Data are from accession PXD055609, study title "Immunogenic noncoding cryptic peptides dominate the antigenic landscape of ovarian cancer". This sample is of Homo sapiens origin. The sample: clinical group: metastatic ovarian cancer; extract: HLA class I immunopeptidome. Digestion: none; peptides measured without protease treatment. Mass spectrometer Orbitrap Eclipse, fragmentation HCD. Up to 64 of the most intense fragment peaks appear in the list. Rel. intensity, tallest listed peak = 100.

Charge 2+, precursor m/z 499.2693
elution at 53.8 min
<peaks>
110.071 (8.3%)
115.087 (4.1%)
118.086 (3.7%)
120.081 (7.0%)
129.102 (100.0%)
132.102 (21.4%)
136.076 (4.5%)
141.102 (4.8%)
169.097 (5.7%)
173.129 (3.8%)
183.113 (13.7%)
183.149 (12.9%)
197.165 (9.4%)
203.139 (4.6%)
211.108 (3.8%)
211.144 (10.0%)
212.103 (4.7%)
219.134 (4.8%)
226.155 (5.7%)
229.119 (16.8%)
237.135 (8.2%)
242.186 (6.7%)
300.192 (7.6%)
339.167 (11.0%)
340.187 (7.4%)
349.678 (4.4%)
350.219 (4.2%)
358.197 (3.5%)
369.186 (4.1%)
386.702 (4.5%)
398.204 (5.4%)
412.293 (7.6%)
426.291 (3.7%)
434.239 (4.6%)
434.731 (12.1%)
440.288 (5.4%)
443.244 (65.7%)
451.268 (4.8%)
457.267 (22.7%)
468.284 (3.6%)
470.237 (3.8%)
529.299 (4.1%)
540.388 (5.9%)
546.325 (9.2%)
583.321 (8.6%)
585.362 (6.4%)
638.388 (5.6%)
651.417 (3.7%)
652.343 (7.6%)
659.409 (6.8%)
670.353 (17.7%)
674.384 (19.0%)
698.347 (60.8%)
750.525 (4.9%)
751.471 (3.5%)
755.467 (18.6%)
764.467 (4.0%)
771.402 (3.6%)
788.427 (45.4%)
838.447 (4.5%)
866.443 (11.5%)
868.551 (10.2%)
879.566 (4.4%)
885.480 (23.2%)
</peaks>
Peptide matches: {"RPDTLDPAL": 0.99}
Molecular formula: C43H72N12O15; Theoretical neutral mass: 996.5240 Da; Share of listed intensity explained: 22%; Measured neutral mass: 996.524 Da; Order taken from the database: R1-D3
Peak annotations: 132.102 is y(1), 203.139 is y(2), 237.135 is b(2)-NH3, 300.192 is y(3), 349.678 is b(6)^2, 369.186 is b(3), 398.204 is b(7)^2, 470.237 is b(4), 583.321 is b(5), 670.353 is a(6), 698.347 is b(6), 838.447 is a(8), 866.443 is b(8)
Likely also present: KLGLKPLEV, 2+, precursor 498.83. Ions: 118.086 is y(1), 242.186 is b(2), 412.293 is b(4), 457.267 is y(4), 540.388 is b(5), 585.362 is y(5), 750.525 is b(7), 755.467 is y(7), 868.551 is y(8), 879.566 is b(8)